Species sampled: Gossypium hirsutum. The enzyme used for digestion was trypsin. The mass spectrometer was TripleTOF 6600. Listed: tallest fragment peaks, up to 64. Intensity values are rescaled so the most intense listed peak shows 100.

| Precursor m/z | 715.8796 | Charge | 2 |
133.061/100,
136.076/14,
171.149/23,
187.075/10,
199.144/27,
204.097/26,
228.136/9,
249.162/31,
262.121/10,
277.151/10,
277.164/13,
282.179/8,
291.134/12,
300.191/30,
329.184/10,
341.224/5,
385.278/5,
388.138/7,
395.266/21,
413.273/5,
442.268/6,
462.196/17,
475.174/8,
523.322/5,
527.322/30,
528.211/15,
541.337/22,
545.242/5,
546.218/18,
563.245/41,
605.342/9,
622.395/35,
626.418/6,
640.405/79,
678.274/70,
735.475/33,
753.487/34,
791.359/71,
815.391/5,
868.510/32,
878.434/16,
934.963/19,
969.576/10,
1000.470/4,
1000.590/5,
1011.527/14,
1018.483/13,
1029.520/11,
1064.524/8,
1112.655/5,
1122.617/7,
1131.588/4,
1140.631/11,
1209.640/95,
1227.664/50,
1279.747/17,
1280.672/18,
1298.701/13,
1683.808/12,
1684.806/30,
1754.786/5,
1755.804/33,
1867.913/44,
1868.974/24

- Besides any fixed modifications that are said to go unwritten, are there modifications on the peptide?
  Negative.

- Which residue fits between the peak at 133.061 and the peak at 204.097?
  Measured gap 71.036 versus residue mass 71.037: a match to alanine (A).

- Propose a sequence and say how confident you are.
  VVTINLLDTGNSAN (0.99)

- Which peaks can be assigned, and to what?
  133.061 [y1], 171.149 [a2], 187.075 [y2-NH3], 199.144 [b2], 204.097 [y2], 228.136 [IN internal], 282.179 [b3-H2O], 291.134 [y3], 300.191 [b3], 329.184 [TIN internal], 395.266 [b4-H2O], 413.273 [b4], 442.268 [TINL internal], 462.196 [y5], 527.322 [b5], 545.242 [y6-H2O], 546.218 [y6-NH3], 563.245 [y6], 622.395 [b6-H2O], 640.405 [b6], 678.274 [y7], 735.475 [b7-H2O], 753.487 [b7], 791.359 [y8], 868.510 [b8], 969.576 [b9], 1000.470 [y10-H2O], 1018.483 [y10], 1122.617 [b11-H2O], 1140.631 [b11], 1209.640 [b12-H2O], 1227.664 [b12], 1280.672 [b13-H2O], 1298.701 [b13]

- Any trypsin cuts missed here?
  Count: 0.